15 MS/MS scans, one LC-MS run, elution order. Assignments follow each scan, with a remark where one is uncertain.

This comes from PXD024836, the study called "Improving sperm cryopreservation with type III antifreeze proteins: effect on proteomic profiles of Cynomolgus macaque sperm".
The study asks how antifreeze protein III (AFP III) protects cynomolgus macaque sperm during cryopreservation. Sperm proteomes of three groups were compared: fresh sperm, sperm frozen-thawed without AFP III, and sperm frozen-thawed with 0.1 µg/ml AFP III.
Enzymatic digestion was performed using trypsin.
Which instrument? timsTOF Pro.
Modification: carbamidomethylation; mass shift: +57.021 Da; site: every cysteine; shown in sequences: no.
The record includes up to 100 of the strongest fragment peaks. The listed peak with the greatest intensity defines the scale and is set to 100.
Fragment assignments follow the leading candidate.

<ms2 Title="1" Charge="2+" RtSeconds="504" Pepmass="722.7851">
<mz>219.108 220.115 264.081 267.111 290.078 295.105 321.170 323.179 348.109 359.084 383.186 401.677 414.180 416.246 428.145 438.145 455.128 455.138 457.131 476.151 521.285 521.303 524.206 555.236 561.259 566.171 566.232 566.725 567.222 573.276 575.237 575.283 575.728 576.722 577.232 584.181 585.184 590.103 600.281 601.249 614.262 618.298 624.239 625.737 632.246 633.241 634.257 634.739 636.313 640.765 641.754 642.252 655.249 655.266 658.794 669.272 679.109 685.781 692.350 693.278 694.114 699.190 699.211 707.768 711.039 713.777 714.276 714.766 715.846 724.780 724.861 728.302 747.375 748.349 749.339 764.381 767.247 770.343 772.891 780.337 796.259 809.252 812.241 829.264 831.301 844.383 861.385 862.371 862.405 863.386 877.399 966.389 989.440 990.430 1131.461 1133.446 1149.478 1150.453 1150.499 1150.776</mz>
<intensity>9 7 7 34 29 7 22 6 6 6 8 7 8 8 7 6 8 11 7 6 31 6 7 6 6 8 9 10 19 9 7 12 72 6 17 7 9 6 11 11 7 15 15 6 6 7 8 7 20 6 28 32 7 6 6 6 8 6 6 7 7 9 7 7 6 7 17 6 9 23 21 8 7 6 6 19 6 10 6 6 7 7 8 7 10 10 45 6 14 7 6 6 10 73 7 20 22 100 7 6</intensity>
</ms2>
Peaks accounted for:
321.170 y3 +SSK
521.285 y5 +SI
636.313 y6 +D
764.381 y7 +Q
861.385 y8 +N[-17.0265]
990.430 y9 +E
1150.453 y10 +C
575.728 y10^2
295.105 b2 +YM
455.138 b3 +C
584.181 b4 +E
809.252 b6 +N[-17.0265]Q
416.246 y4-18
618.298 y6-18
1133.446 y10-17
566.725 y10-18^2
567.222 y10-17^2
632.246 y11-18^2
566.171 b4-18
267.111 a2
713.777 p-18^2
714.276 p-17^2
Rank 1: YMCEN[-17.0265]QDSISSK
Conf.: 35%
Close rivals: none in contention

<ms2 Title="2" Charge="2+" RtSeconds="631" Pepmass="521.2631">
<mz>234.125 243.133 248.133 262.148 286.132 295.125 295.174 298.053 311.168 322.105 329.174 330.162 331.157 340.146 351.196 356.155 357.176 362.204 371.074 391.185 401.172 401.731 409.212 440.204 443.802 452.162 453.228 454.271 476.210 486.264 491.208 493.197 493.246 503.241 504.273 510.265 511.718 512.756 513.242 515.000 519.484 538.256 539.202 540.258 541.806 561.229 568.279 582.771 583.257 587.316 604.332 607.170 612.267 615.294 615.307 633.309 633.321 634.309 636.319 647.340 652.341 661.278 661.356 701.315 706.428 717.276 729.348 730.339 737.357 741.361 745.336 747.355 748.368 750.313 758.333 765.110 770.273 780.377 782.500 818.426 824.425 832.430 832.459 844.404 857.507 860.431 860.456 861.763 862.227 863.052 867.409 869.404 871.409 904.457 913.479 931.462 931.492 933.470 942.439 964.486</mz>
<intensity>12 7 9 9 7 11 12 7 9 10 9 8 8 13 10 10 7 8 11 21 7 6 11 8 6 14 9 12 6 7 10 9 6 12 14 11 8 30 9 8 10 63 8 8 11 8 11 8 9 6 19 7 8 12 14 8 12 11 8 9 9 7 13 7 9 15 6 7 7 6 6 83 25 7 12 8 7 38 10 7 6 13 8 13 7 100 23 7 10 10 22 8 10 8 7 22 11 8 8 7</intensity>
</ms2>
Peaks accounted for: -
Rank 1: no peptide assigned

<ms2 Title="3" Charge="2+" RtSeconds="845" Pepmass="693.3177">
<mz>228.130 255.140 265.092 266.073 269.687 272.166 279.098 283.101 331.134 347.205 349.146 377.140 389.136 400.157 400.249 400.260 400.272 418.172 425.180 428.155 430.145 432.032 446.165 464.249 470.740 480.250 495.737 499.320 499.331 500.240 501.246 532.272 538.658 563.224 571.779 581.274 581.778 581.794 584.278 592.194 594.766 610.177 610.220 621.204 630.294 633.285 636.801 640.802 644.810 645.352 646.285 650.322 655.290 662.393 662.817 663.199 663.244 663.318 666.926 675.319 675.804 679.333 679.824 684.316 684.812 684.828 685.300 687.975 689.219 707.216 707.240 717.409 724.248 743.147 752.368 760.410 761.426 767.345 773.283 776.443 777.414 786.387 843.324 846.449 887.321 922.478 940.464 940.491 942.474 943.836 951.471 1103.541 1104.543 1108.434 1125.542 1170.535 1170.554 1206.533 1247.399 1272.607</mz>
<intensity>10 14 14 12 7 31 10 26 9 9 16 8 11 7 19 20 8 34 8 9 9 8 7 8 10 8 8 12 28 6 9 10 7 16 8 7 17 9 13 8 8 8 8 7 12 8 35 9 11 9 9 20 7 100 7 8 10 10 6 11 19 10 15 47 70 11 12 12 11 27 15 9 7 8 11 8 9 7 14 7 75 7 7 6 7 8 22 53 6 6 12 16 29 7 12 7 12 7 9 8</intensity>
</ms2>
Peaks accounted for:
272.166 y2 +PR
400.272 y3 +K
499.331 y4 +V
662.393 y5 +Y
777.414 y6 +D
940.491 y7 +Y
470.740 y7^2
1103.541 y8 +Y
644.810 y10^2 +QG
283.101 b3 +N[-17.0265]QG
446.165 b4 +Y
724.248 b6 +YD
887.321 b7 +Y
255.140 y2-17
760.410 y6-17
922.478 y7-18
571.779 y9-18^2
265.092 b3-18
266.073 b3-17
428.155 b4-18
592.194 b5-17
707.240 b6-17
684.316 p-18^2
684.812 p-17^2
349.146 QGY internal
Rank 1: N[-17.0265]QGYYDYVKPR
Conf.: 65%
Close rivals: NQ[-17.0265]GYYDYVKPR - 10%

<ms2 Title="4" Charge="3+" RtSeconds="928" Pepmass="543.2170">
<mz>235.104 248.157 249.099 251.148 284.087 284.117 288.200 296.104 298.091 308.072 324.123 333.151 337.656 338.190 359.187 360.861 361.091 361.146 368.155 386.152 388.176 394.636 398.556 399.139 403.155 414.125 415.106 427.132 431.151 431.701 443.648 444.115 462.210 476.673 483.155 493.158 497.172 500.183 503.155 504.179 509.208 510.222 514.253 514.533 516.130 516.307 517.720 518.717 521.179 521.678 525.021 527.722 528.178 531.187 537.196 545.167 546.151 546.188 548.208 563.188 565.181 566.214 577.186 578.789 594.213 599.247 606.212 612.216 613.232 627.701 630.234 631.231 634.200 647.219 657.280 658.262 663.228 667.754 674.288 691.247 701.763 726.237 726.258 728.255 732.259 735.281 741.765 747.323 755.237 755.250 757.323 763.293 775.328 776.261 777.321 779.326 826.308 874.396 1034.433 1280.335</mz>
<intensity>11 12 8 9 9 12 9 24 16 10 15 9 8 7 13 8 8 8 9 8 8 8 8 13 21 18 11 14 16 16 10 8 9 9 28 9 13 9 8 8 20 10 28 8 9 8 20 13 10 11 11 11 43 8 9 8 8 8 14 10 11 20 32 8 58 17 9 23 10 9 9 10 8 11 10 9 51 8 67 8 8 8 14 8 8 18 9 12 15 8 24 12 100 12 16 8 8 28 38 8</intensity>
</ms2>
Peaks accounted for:
248.157 y2 +TK
514.253 y4 +HE
674.288 y5 +C
337.656 y5^2
775.328 y6 +T
388.176 y6^2
874.396 y7 +V
1034.433 y8 +C
517.720 y8^2
599.247 y9^2 +Y
284.087 b3 +GED[-18.0106]
431.151 b4 +F
594.213 b5 +Y
359.187 y3-18
757.323 y6-18
509.208 y8-17^2
732.259 b12-18^2
403.155 a4
368.155 HET internal
399.139 TCH internal
427.132 CHE internal
521.179 CVTC internal
528.178 TCHE internal
537.196 ED[-18.0106]FY internal
Rank 1: GED[-18.0106]FYCVTCHETK
Conf.: 50%
Close rivals: GE[-18.0106]DFYCVTCHETK - 40%

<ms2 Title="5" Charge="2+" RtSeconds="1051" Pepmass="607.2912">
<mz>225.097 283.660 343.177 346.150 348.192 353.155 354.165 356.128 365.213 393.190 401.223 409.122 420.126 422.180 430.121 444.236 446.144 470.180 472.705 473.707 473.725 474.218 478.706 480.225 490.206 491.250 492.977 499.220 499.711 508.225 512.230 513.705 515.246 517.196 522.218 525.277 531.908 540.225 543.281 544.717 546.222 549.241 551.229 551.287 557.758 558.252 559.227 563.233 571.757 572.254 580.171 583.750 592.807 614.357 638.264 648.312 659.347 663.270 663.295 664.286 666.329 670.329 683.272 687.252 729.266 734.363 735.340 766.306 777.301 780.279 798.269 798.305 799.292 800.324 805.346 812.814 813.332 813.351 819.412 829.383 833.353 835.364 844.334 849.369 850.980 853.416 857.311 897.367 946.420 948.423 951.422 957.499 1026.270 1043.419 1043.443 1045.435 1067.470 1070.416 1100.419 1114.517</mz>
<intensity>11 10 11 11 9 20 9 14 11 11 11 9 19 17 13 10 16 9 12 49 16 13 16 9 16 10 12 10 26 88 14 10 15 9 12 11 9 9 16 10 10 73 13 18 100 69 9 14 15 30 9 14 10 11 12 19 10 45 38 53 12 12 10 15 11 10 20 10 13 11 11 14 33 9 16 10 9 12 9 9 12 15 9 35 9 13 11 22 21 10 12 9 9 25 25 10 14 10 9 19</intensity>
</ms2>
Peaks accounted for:
549.241 y5
663.295 y6 +N
849.369 y7 +W
946.420 y8 +P
473.725 y8^2
508.225 y9^2 +S[-18.0106]
1114.517 y10 +V
557.758 y10^2
365.213 b4
551.287 b5 +W
1067.470 b10
499.220 y9-18^2
499.711 y9-17^2
648.312 b6-17
734.363 b7-18
735.340 b7-17
Rank 1: VVS[-18.0106]PWNSEDAK
Conf.: 90%
Close rivals: none in contention
Precursor error: -7.9 ppm | Explained intensity: 30% | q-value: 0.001

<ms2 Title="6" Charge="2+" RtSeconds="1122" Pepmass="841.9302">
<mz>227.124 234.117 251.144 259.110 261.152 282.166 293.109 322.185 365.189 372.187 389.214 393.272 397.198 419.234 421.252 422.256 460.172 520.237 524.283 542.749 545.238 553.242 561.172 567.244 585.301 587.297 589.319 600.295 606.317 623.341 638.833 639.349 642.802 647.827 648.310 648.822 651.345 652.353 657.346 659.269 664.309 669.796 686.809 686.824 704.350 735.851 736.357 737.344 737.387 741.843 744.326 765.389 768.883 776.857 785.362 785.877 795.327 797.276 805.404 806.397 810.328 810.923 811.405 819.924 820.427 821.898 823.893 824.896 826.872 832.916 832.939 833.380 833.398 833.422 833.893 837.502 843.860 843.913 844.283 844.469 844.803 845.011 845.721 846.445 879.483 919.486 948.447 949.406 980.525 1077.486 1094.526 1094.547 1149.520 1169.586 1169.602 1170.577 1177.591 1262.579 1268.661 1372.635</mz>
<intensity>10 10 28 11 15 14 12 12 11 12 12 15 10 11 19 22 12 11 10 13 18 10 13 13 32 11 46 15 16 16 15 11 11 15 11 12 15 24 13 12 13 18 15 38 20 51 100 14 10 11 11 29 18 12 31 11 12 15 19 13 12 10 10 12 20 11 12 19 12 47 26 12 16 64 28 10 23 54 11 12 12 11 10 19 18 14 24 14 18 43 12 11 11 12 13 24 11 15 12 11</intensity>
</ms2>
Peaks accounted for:
261.152 y2 +NK
389.214 y3 +Q
589.319 y5 +TV
704.350 y6 +D
805.404 y7 +T
1169.586 y10 +HNL
585.301 y10^2
642.802 y11^2 +N[+0.9840]
735.851 y13^2 +VS
651.345 b6
765.389 b7 +N
1094.547 b10 +LTD
647.827 b12^2 +TV
768.883 b14^2 +QN
372.187 y3-17
1177.591 b11-18
638.833 b12-18^2
737.387 a7
832.939 p-18^2
833.422 p-17^2
365.189 HNL internal
Rank 1: VIVSN[+0.9840]HNLTDTVQNK
Conf.: 98%
Close rivals: none in contention
Precursor error: -10.5 ppm | Explained intensity: 25% | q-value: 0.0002

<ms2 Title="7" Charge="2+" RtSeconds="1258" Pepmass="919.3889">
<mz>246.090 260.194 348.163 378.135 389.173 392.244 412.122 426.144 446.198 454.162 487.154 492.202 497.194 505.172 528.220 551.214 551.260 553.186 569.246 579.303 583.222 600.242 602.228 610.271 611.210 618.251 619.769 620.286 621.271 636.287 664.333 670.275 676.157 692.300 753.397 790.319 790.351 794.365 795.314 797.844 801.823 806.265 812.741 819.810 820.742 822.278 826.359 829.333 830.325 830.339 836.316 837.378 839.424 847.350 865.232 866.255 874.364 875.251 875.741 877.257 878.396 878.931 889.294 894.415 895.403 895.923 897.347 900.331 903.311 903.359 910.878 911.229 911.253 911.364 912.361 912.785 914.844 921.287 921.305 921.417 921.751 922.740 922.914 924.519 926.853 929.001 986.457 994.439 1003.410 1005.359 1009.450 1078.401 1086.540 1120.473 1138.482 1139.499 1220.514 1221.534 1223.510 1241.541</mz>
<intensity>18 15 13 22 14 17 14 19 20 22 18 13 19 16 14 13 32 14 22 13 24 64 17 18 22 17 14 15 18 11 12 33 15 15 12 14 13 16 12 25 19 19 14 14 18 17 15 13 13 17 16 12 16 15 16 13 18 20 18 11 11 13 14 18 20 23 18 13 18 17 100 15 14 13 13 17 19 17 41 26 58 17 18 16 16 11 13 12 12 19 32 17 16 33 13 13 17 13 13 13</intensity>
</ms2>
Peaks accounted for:
260.194 y2 +LK
551.260 y4 +CM
894.415 y7 +SQQ
1220.514 y10 +TQN[-17.0265]
797.844 y13^2 +TCI
826.359 y14^2 +G
505.172 b5
618.251 b6 +I
847.350 b8 +TQ
790.351 y6-17
487.154 b5-18
600.242 b6-18
829.333 b8-18
830.339 b8-17
910.878 p-17^2
Rank 1: GEGTCITQN[-17.0265]SQQCMLK
Conf.: 30%
Close rivals: GEGTCITQ[-17.0265]NSQQCMLK - 20%

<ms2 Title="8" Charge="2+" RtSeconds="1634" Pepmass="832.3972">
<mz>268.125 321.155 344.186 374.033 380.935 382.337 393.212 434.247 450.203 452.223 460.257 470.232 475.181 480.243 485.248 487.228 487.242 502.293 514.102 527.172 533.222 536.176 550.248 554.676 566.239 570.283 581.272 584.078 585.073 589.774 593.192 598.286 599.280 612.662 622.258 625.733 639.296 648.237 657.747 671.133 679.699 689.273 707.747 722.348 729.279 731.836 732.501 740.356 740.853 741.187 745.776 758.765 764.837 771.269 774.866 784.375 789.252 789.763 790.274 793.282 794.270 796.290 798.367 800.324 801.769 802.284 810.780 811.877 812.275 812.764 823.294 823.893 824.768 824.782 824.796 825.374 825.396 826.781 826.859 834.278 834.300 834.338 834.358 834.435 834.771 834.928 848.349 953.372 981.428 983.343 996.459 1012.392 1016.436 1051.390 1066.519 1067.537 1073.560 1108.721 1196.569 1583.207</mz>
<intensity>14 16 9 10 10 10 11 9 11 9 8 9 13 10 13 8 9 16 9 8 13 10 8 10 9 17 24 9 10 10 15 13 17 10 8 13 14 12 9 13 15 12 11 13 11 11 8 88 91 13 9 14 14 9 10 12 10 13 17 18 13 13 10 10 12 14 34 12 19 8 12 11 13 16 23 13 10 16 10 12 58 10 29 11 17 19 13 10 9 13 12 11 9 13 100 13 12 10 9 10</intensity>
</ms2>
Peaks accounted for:
502.293 y4
485.248 y9^2
1066.519 y10 +P
740.356 y14^2
470.232 b5
598.286 b6 +Q
731.836 y14-17^2
774.866 y15-18^2
452.223 b5-18
570.283 a6
823.893 p-17^2
740.853 y14^2 isotope
Rank 1: PSPTSQPGGHESLVDR
Conf.: 40%
Close rivals: none in contention

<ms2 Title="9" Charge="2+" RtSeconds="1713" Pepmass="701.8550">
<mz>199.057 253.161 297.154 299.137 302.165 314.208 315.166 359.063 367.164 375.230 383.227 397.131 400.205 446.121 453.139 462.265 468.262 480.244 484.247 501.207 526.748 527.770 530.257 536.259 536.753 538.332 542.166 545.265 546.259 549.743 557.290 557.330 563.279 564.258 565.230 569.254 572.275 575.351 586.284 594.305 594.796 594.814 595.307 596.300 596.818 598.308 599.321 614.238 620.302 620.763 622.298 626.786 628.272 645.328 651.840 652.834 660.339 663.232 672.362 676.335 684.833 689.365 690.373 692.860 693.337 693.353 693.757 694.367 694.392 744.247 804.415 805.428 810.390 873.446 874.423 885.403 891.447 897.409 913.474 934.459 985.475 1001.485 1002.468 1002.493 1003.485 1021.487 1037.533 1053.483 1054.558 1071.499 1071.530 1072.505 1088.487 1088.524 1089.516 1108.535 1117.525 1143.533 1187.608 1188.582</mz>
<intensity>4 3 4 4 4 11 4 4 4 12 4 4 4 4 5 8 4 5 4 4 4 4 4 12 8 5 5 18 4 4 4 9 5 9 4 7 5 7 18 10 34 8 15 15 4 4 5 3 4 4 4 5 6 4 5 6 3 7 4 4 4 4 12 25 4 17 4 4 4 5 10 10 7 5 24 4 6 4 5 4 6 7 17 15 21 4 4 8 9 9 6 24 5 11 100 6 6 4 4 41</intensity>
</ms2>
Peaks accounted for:
375.230 y3 +SLR
462.265 y4 +S
575.351 y5 +L
690.373 y6 +D
804.415 y7 +N
891.447 y8 +S
1002.493 y9 +Q[-17.0265]
1089.516 y10 +S
545.265 y10^2
1188.582 y11 +V
594.796 y11^2
314.208 b3 +TLV
557.330 y5-18
672.362 y6-18
873.446 y8-18
874.423 y8-17
985.475 y9-17
1071.499 y10-18
1072.505 y10-17
536.259 y10-18^2
536.753 y10-17^2
586.284 y11-17^2
383.227 b4-18
692.860 p-18^2
693.353 p-17^2
Rank 1: TLVSQ[-17.0265]SNDLSSLR
Conf.: 70%
Close rivals: none in contention

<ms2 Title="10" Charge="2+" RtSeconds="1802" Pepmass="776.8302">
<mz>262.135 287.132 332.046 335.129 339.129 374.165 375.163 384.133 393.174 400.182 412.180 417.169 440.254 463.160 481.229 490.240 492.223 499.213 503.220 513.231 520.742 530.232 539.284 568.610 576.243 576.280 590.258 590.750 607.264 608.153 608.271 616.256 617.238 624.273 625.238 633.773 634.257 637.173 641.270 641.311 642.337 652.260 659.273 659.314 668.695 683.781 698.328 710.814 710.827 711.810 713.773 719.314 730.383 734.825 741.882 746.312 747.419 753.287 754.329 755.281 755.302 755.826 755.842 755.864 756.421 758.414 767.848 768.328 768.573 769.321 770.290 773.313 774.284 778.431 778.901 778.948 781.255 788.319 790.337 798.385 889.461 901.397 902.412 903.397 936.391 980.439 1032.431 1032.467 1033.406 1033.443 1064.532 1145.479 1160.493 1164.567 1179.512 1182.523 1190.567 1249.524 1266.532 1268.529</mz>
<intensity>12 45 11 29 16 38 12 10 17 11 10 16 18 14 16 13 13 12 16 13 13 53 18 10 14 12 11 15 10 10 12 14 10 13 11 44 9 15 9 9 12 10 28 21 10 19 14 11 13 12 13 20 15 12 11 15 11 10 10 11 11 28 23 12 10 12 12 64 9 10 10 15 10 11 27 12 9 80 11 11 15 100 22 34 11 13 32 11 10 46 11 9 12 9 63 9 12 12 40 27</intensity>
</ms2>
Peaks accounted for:
262.135 y2 +DK
393.174 y3 +M
530.232 y4 +H
659.273 y5 +E
788.319 y6 +E
901.397 y7 +L
1032.431 y8 +M
1179.512 y9 +F
590.258 y9^2
1266.532 y10 +S
633.773 y10^2
719.314 y11^2 +K[+43.0058]
287.132 b2 +DK[+43.0058]
374.165 b3 +S
652.260 b5 +FM
1160.493 b9
375.163 y3-18
641.270 y5-18
770.290 y6-18
1249.524 y10-17
710.814 y11-17^2
503.220 b4-18
634.257 b5-18
624.273 a5
768.328 p-17^2
Rank 1: DK[+43.0058]SFMLEEHMDK
Conf.: 90%
Close rivals: none in contention
Precursor error: -15.4 ppm | Explained intensity: 42%

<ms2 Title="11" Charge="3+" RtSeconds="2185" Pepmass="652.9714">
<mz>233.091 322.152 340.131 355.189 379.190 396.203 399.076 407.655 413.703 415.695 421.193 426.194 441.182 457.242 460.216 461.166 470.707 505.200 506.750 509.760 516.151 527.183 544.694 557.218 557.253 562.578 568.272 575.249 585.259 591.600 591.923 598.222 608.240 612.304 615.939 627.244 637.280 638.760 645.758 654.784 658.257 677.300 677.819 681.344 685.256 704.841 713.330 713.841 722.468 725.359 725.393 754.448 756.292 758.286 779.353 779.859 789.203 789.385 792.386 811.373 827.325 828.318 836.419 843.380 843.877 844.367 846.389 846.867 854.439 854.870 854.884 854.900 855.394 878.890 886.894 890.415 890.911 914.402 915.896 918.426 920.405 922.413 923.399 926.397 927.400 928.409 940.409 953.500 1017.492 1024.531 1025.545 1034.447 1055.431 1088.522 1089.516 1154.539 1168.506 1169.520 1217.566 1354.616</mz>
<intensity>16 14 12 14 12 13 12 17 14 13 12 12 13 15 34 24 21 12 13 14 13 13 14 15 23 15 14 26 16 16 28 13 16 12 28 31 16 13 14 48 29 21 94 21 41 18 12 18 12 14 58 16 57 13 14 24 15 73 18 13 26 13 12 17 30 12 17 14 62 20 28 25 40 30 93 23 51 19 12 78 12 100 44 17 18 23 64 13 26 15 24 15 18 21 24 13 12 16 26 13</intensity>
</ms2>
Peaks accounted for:
322.152 y2 +M[+15.9949]R
789.385 y7
918.426 y8 +E
1017.492 y9 +V
1088.522 y10 +A
1217.566 y11 +E
1354.616 y12 +H
677.819 y12^2
713.330 y13^2 +A
843.380 y15^2 +EM
886.894 y16^2 +S
591.600 y16^3
922.413 y17^2 +A
940.409 b9
470.707 b9^2
1168.506 b11 +VE
505.200 y4-17
575.249 y5-18
612.304 y6-64
953.500 y9-64
1024.531 y10-64
811.373 y15-64^2
890.415 y17-64^2
585.259 b6-18
426.194 b8-18^2
843.877 y15^2 isotope
1089.516 y10 isotope
Rank 1: IASEMAHEAVELT[-18.0106]AAEM[+15.9949]R
Conf.: 50%
Close rivals: IASEMAHEAVELTAAE[-18.0106]M[+15.9949]R - 30%

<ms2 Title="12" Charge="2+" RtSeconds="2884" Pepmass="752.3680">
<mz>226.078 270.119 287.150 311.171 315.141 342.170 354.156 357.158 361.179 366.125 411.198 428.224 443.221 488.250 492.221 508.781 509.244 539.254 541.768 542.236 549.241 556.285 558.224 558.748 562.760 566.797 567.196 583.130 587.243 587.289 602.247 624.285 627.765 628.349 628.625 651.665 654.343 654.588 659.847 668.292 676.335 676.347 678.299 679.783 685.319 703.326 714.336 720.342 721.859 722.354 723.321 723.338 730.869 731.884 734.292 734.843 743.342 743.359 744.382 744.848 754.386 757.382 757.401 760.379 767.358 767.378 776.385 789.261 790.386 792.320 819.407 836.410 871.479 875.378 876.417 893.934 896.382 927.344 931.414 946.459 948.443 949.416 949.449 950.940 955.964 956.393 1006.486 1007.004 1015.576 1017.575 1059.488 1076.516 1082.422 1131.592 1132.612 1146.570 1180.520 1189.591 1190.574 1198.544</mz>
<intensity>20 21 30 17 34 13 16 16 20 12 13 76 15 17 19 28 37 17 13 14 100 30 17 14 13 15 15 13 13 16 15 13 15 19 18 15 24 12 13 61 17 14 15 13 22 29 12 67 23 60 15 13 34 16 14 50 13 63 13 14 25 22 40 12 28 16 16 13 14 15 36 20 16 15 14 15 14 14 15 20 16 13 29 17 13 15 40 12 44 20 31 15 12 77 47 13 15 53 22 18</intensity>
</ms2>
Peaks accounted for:
361.179 y3 +ADR
492.221 y4 +M
549.241 y5 +G
720.342 y6 +K[+43.0058]
819.407 y7 +V
948.443 y8 +E
1076.516 y9 +Q
1189.591 y10 +L
315.141 b2 +QW
428.224 b3 +L
556.285 b4 +Q
685.319 b5 +E
703.326 y6-17
931.414 y8-17
1059.488 y9-17
411.198 b3-17
539.254 b4-17
668.292 b5-17
767.378 b6-17
287.150 a2
743.359 p-18^2
Rank 1: QWLQEVK[+43.0058]GMADR
Conf.: 90%
Close rivals: none in contention
Precursor error: -5.7 ppm | Explained intensity: 33% | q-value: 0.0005

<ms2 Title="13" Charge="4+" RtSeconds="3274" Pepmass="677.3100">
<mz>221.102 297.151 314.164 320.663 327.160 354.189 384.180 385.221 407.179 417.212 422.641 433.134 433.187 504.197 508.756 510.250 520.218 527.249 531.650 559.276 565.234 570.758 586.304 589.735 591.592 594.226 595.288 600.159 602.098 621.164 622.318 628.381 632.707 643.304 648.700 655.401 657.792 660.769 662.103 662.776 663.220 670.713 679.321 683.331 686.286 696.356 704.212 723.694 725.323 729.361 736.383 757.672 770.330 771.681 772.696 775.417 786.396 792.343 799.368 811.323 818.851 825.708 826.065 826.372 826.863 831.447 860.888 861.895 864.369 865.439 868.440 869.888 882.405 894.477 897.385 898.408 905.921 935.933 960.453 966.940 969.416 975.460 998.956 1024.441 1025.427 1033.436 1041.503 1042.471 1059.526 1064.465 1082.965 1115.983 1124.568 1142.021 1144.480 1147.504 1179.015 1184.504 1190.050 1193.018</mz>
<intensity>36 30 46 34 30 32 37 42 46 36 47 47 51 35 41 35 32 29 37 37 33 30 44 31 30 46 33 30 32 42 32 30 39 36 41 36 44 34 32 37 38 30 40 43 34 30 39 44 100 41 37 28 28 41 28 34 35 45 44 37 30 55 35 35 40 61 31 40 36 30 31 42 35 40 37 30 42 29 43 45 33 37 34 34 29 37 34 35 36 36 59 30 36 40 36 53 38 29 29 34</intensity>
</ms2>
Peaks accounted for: -
Rank 1: unidentified

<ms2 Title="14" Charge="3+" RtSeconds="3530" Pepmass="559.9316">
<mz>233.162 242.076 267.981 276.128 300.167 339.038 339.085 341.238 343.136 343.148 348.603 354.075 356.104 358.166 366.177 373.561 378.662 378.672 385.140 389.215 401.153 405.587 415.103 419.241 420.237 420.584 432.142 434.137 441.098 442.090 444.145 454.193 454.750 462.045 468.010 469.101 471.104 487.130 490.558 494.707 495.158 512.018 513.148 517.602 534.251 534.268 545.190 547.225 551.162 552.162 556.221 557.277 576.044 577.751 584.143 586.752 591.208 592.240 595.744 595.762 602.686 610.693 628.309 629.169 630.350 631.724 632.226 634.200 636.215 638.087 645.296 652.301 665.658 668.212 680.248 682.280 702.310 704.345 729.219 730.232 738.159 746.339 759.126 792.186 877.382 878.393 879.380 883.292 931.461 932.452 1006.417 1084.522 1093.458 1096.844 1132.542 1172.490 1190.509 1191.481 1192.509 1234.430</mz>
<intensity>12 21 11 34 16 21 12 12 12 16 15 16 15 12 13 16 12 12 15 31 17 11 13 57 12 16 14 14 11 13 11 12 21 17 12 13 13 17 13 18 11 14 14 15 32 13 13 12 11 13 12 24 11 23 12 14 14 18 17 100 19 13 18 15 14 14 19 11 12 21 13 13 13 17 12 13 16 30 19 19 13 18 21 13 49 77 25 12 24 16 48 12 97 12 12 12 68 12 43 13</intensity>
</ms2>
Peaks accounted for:
419.241 y3 +IMR
534.268 y4 +D
645.296 y5 +E[-18.0106]
746.339 y6 +T
877.382 y7 +M
1006.417 y8 +E
1093.458 y9 +S
547.225 y9^2
1190.509 y10 +P
595.762 y10^2
389.215 b3 +IFQ
932.452 b8
494.707 y8-18^2
1172.490 y10-18
586.752 y10-18^2
233.162 a2
Rank 1: IFQVPSEMTE[-18.0106]DIMR
Conf.: 75%
Close rivals: IFQVPSEMT[-18.0106]EDIMR - 10%

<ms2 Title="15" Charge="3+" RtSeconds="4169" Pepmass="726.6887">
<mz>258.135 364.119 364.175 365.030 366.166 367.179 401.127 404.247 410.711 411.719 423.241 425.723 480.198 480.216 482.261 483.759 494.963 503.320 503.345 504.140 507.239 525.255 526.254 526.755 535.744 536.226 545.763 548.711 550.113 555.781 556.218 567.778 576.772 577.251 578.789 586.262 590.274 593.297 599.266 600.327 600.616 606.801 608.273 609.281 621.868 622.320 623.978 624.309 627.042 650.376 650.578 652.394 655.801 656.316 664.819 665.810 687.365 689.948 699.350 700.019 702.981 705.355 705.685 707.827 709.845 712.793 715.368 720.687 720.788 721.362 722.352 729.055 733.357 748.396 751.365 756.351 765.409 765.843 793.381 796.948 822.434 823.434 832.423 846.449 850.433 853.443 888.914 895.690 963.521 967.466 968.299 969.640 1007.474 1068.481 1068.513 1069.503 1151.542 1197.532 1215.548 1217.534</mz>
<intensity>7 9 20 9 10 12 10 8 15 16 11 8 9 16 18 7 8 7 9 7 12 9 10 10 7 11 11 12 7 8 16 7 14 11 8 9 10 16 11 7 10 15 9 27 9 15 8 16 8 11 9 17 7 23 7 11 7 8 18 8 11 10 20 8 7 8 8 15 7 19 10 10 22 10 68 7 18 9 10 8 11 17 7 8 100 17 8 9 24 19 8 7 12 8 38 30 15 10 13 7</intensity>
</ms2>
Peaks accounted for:
404.247 y4
503.320 y5 +V
650.376 y6 +F
765.409 y7 +D
967.466 y9 +DS
1068.513 y10 +T
1215.548 y11 +M[+15.9949]
608.273 y11^2
664.819 y12^2 +L
793.381 y15^2 +TGV
480.216 b4
593.297 b5 +I
751.365 b7 +TG
850.433 b8 +V
425.723 b8^2
963.521 b9 +L
482.261 b9^2
555.781 b10^2 +M[+15.9949]
526.254 y10-17^2
1151.542 y11-64
1197.532 y11-18
599.266 y11-18^2
655.801 y12-18^2
656.316 y12-17^2
705.355 y13-18^2
733.357 b7-18
367.179 b7-18^2
832.423 b8-18
1007.474 b19-18^2
720.687 p-18^3
526.755 y10-17^2 isotope
Rank 1: N[+0.9840]LHNITGVLM[+15.9949]TDSDFVSAVK
Conf.: 55%
Close rivals: NLHN[+0.9840]ITGVLM[+15.9949]TDSDFVSAVK - 40%